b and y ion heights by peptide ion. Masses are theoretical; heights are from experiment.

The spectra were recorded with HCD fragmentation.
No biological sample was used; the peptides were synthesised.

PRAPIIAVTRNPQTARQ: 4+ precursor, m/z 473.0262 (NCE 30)
147.076: 70 "y1+", 163.103: 10 "b3++", 211.629: 40 "b4++", 268.171: 40 "b5++", 324.713: 30 "b6++", 325.198: 70 "b3+", 350.690: 50 "y6++", 360.232: 20 "b7++"
374.215: 20 "y3+", 422.251: 20 "b4+", 475.262: 90 "y4+", 485.762: 40 "y8++", 535.335: 659 "b5+", 538.340: 10 "b10++", 585.821: 549 "y10++", 595.362: 50 "b11++"
603.321: 20 "y5+", 621.339: 999 "y11++", 648.419: 160 "b6+", 677.881: 180 "y12++", 700.374: 40 "y6+", 719.456: 100 "b7+", 814.417: 20 "y7+"

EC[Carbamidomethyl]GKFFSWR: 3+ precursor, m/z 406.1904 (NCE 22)
175.119: 40 "y1+", 181.103: 10 "y2++", 224.619: 90 "y3++", 290.081: 20 "b2+", 298.153: 60 "y4++", 361.198: 240 "y2+", 371.687: 40 "y5++", 435.735: 70 "y6++"
448.230: 999 "y3+", 464.245: 599 "y7++", 544.261: 160 "y8++", 595.299: 220 "y4+", 742.367: 160 "y5+"

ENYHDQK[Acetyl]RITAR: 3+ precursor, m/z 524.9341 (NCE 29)
175.119: 80 "y1+", 244.093: 180 "b2+", 308.698: 10 "y5++", 347.204: 40 "y3+", 393.751: 50 "y6++", 407.156: 20 "b3+", 457.780: 380 "y7++", 460.288: 50 "y4+"
515.294: 879 "y8++", 544.215: 40 "b4+", 583.823: 999 "y9++", 659.242: 20 "b5+", 665.355: 579 "y10++", 722.376: 80 "y11++"

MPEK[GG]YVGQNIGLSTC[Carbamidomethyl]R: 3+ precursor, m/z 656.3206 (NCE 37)
175.119: 90 "y1+", 229.101: 20 "b2+", 335.150: 30 "y2+", 358.143: 30 "b3+", 382.176: 10 "b5++", 436.197: 60 "y3+", 523.229: 270 "y4+", 600.281: 30 "b4+"
636.313: 140 "y5+", 693.335: 999 "y6+", 763.344: 50 "b5+", 805.409: 20 "y13++", 806.419: 130 "y7+", 862.413: 60 "b6+", 919.434: 30 "b7+", 920.462: 90 "y8+"
1047.493: 30 "b8+", 1048.520: 20 "y9+", 1105.542: 40 "y10+", 1161.536: 20 "b9+", 1204.610: 20 "y11+", 1367.674: 10 "y12+"